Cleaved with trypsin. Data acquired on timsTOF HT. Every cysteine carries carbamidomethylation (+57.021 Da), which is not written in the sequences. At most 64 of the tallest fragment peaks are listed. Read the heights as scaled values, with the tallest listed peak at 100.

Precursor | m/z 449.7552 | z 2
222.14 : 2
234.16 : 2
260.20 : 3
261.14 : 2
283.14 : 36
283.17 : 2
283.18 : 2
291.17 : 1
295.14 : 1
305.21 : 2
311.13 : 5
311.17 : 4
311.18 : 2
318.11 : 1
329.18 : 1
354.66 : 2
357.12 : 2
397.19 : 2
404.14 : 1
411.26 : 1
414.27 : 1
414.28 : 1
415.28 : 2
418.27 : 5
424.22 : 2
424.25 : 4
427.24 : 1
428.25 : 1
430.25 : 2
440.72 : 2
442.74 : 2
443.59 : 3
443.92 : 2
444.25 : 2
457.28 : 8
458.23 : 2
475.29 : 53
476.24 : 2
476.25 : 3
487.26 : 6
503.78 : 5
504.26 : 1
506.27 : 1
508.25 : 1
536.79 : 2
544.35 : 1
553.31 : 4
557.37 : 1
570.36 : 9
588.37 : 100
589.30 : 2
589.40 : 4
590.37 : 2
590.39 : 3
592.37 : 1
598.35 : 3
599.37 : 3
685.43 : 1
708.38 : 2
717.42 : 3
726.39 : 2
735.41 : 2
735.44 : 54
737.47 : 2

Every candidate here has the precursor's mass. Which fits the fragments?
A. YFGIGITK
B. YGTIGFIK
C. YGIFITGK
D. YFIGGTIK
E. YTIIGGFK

(D)

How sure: almost certain, 99%
Annotation: 260.20 = y2, 283.14 = a2, 311.13 = b2, 418.27 = y4, 424.22 = b3, 457.28 = y5-H2O, 475.29 = y5, 570.36 = y6-H2O, 588.37 = y6, 717.42 = y7-H2O, 735.44 = y7